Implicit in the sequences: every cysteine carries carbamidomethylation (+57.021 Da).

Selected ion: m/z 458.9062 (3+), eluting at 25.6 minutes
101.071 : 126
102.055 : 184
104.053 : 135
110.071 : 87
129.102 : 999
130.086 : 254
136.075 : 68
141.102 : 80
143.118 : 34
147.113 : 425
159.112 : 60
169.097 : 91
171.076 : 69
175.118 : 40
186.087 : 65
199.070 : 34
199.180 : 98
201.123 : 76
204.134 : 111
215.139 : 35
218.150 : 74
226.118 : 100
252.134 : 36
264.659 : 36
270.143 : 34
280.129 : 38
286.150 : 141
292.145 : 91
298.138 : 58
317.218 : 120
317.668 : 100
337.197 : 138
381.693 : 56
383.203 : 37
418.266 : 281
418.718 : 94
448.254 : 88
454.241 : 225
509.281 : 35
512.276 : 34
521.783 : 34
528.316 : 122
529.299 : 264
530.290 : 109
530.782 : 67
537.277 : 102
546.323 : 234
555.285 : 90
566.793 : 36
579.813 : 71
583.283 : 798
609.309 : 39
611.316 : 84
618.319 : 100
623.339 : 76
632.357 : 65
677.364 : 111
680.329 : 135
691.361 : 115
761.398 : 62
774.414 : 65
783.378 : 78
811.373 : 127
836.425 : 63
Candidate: ESVREPMQTGIK, firm
Mods: none
Chemical formula: C57H99N17O20S
Calculated mass: 1373.6973 Da
Explained intensity: 67%
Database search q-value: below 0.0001
Source protein: ATP synthase subunit alpha (100118763, A0A7M6UW39)
Position in protein: 176-187
Protein's organism: Nasonia vitripennis
Measured neutral mass: 1373.697 Da
Order not shown by the fragments: V3-E5, G10-I11
Annotation:
101.071 : 126 imm. Q
102.055 : 184 a(1)+
104.053 : 135 imm. M
110.071 : 87 ?
129.102 : 999 y(1)-H2O+
130.086 : 254 y(1)-NH3+
136.075 : 68 ?
141.102 : 80 ?
143.118 : 34 ?
147.113 : 425 y(1)+
159.112 : 60 y(3)++
169.097 : 91 ?
171.076 : 69 ?
175.118 : 40 ?
186.087 : 65 ?
199.070 : 34 b(2)-H2O+
199.180 : 98 ?
201.123 : 76 y(4)-NH3++
204.134 : 111 ?
215.139 : 35 ?
218.150 : 74 ?
226.118 : 100 ?
252.134 : 36 ?
264.659 : 36 y(5)-H2O++
270.143 : 34 ?
280.129 : 38 ?
286.150 : 141 int. RE
292.145 : 91 b(5)-H2O++
298.138 : 58 b(3)-H2O+
317.218 : 120 y(3)+
317.668 : 100 ?
337.197 : 138 ?
381.693 : 56 ?
383.203 : 37 int. REP
418.266 : 281 y(4)+
418.718 : 94 ?
448.254 : 88 ?
454.241 : 225 b(4)-H2O+
509.281 : 35 ?
512.276 : 34 ?
521.783 : 34 ?
528.316 : 122 y(5)-H2O+
529.299 : 264 y(5)-NH3+
530.290 : 109 ?
530.782 : 67 ?
537.277 : 102 ?
546.323 : 234 y(5)+
555.285 : 90 ?
566.793 : 36 ?
579.813 : 71 y(10)++
583.283 : 798 b(5)-H2O+
609.309 : 39 ?
611.316 : 84 ?
618.319 : 100 ?
623.339 : 76 y(11)++
632.357 : 65 ?
677.364 : 111 y(6)+
680.329 : 135 b(6)-H2O+
691.361 : 115 ?
761.398 : 62 ?
774.414 : 65 y(7)+
783.378 : 78 ?
811.373 : 127 b(7)-H2O+
836.425 : 63 ?
Likely co-fragmented peptide: GVKDHPQYPFGK (3+), giving y(2)+ 204.134, y(4)+ 448.254, b(5)+ 537.277, y(5)+ 611.316, y(7)+ 836.425

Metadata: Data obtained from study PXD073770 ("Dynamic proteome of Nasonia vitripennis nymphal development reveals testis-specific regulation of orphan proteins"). The specimen is from Nasonia vitripennis. Enzyme: trypsin. The spectra were recorded on Q Exactive HF.